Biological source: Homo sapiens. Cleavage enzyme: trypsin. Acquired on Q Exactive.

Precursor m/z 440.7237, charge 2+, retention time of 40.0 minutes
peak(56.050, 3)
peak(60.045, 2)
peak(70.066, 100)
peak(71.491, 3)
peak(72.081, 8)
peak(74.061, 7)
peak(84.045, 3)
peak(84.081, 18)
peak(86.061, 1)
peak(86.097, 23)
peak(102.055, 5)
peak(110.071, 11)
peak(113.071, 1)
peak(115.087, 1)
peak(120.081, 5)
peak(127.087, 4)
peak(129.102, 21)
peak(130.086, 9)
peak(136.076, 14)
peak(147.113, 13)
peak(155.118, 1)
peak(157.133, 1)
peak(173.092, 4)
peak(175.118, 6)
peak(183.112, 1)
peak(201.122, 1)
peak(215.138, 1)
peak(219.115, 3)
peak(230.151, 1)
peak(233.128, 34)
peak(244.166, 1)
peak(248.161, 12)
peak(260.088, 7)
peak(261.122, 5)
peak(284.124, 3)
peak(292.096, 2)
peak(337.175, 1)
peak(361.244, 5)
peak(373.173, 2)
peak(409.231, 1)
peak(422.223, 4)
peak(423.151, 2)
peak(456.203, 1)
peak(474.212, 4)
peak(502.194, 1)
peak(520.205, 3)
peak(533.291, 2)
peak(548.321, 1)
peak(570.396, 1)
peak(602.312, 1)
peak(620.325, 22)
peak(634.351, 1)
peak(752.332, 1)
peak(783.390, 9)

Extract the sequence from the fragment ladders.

For precursor m/z 440.7237 and charge 2+: neutral mass 879.433 Da.

Reading from the C-terminal end, the y series starts at water plus a proton (19.018):
y1 147.113: +128.095 = K
y2 248.161: +101.048 = T
y3 361.244: +113.083 = L/I
y5 533.291: +172.047 = a mass that would fit D + G
y6 620.325: +87.034 = S
y7 783.390: +163.065 = Y
The whole peptide (MH+) lies 97.05 above the last y ion, matching P

b ladder, read from the N-terminal end, beginning with a proton (1.007):
b2 261.122: +260.115 = a mass that would fit L/I + M(+15.99), or P + Y
b(n) 520.205: +259.083 = a mass that would fit M + Q
Last b -> MH+ - H2O (whole peptide): 342.22 = residues not identified by this step

So far the sequence reads PYS<172.047>LTK, with masses in place of the unread parts. L = Leu or Ile.

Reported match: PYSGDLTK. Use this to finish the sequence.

Gap 172.047 -> GD (172.048)
Total: 879.434 Da calculated, 879.433 Da from the precursor.

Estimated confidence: near certain, 99%
Fragment matches:
70.066	imm. P
233.128	a2
86.097	imm. L/I
620.325	y6
129.102	y1-H2O
84.081	imm. K-NH3
136.076	imm. Y
147.113	y1
248.161	y2
130.086	y1-NH3
783.390	y7
74.061	imm. T
260.088	int SGD
261.122	b2
361.244	y3
520.205	b5
60.045	imm. S
373.173	int SGDL
423.151	int YSGD
533.291	y5
215.138	int LT
230.151	y2-H2O
602.312	y6-H2O
502.194	b5-H2O